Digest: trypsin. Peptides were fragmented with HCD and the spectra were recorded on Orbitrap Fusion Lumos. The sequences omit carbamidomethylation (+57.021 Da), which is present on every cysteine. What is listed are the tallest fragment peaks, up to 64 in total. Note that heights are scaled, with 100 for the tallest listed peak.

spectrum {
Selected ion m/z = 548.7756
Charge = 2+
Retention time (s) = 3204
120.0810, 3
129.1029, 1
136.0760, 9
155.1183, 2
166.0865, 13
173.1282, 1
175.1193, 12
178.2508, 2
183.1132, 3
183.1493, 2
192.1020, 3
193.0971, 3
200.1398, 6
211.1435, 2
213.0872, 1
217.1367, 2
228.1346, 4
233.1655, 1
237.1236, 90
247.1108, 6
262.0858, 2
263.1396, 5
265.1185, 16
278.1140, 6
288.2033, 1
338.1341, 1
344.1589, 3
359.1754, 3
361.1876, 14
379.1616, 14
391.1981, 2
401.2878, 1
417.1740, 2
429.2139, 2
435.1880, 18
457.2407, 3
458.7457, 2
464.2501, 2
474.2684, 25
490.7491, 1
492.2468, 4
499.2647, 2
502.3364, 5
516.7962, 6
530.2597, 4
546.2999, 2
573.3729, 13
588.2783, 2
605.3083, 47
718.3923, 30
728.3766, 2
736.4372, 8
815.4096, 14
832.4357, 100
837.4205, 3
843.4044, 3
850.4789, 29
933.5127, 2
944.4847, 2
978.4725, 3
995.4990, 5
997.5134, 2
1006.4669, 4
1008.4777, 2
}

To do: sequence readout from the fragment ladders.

The precursor has m/z 548.7756 and charge 2+, which gives a neutral mass of 1095.537 Da.

y ions, from the C-terminus, starting at water plus a proton (19.018):
y1 175.1193: +156.1015 = R
y ion 361.1876: +186.0683 = possibly W, or A + D, or E + G
y ion 474.2684: +113.0808 = L/I
y ion 605.3083: +131.0399 = M
y ion 718.3923: +113.0840 = L/I
y ion 832.4357: +114.0434 = N
y ion 995.4990: +163.0633 = Y
Whole peptide (MH+) minus the last y ion: 101.04 = T

In the b series, reading runs from the N-terminus and begins at a proton (1.007):
b2 265.1185: +264.1112 = possibly T + Y
b3 379.1616: +114.0431 = N
b4 492.2468: +113.0852 = L/I

Reading, N- to C-terminus: TYNLML(186.0683 Da)R (unresolved stretches are given as masses). Leu and Ile weigh the same, so both are written L.

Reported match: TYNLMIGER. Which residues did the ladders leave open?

186.0683 Da is GE, whose residues add up to 186.064.
Its calculated mass is 1095.538 Da, and the precursor gives 1095.537.

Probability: 0.99
Explained peaks: 832.4357 -> y7, 237.1236 -> a2, 605.3083 -> y5, 718.3923 -> y6, 474.2684 -> y4, 265.1185 -> b2, 361.1876 -> y3, 379.1616 -> b3, 815.4096 -> y7-NH3, 175.1193 -> y1, 136.0760 -> imm Y, 200.1398 -> int(NL-CO), 247.1108 -> b2-H2O, 278.1140 -> int(YN), 995.4990 -> y8, 492.2468 -> b4, 228.1346 -> int(NL), 344.1589 -> y3-NH3, 359.1754 -> int(NLM), 978.4725 -> y8-NH3, 457.2407 -> y4-NH3, 588.2783 -> y5-NH3, 464.2501 -> a4, 391.1981 -> int(YNL)
Apparently also in the isolation window: VM[Oxidation]NYATLLR/2 at m/z 548.80, with 288.2033 -> y2, 401.2878 -> y3, 502.3364 -> y4, 573.3729 -> y5, 736.4372 -> y6, 850.4789 -> y7, 997.5134 -> y8